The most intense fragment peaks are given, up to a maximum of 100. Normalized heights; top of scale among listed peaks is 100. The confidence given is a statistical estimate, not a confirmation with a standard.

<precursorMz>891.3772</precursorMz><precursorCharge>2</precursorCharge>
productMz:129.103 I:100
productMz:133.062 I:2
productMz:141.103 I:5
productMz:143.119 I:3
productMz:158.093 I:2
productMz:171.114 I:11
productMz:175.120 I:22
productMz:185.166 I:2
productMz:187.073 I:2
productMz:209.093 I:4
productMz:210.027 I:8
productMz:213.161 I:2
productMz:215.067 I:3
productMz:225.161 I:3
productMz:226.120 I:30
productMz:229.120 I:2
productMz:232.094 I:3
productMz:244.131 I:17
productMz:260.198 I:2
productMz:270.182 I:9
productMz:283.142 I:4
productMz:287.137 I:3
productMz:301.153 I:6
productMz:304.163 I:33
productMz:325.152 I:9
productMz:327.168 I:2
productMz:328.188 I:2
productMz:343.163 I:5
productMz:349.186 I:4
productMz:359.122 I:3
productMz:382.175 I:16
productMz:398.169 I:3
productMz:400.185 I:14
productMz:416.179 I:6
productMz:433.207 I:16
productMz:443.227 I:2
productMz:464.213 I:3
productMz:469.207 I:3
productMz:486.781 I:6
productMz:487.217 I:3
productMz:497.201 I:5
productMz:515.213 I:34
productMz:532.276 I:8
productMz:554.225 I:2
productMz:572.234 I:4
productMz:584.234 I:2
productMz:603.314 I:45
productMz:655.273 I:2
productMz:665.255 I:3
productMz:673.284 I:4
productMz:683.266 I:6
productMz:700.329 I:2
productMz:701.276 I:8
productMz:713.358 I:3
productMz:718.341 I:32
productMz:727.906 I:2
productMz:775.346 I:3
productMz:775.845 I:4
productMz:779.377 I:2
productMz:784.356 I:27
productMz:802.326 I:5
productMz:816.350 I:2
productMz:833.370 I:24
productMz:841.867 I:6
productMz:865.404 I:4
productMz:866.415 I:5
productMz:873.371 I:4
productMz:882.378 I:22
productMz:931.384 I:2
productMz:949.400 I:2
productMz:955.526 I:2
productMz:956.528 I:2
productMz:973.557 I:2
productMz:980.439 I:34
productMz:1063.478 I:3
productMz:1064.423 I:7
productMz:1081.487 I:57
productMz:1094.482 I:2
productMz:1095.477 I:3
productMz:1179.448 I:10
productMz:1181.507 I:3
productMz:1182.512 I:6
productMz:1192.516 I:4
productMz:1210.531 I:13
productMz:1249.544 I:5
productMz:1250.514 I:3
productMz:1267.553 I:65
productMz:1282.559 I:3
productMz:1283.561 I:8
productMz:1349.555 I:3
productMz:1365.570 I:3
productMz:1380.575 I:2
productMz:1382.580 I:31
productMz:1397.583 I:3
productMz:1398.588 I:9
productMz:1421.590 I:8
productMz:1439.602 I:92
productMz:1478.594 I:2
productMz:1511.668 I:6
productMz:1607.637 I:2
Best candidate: [Acetyl]-GDKGDGETFDDAVEER (secure)
PTMs: acetylation on the N-terminus
Elemental formula: C72H108N20O33
Monoisotopic mass: 1780.7388 Da
Precursor mass error: +0.6 ppm
Explained intensity: 73%
Protein's organism: Trichoplusia ni
Precursor neutral mass: 1780.740 Da
Fragment assignments:
143.119,int AV-CO
158.093,y1-NH3
171.114,int AV
175.120,y1
187.073,a2
215.067,b2
229.120,int VE
244.131,int DK
287.137,y2-NH3
301.153,int DKG
304.163,y2
325.152,b3-H2O
343.163,b3
359.122,int GDGE
382.175,b4-H2O
400.185,b4
416.179,y3-NH3
433.207,y3
487.217,a5
497.201,b5-H2O
515.213,b5
532.276,y4
554.225,b6-H2O
572.234,b6
603.314,y5
673.284,a7
683.266,b7-H2O
700.329,y6-H2O
701.276,b7
718.341,y6
775.346,y14-H2O(2+)
775.845,y14-NH3(2+)
784.356,y14(2+)
802.326,b8
816.350,y7-NH3
833.370,y7
841.867,y15(2+)
882.378,precursor-H2O(2+)
931.384,b9-H2O
949.400,b9
980.439,y8
1063.478,y9-H2O
1064.423,b10
1081.487,y9
1179.448,b11
1192.516,y10-H2O
1210.531,y10
1249.544,y11-H2O
1267.553,y11
1349.555,b13
1382.580,y12
1421.590,y13-H2O
1439.602,y13
1478.594,b14
1607.637,b15

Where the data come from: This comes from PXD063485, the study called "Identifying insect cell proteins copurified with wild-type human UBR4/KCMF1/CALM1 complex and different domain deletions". Sample origin: Trichoplusia ni. Sample details: strain: High Five cells; material: purified recombinant human UBR4/KCMF1/CALM1 complex with copurified insect proteins; extract: HisTrap affinity and size-exclusion purification. Digestion was done with trypsin. Instrument: Orbitrap Exploris 480; fragmentation: HCD.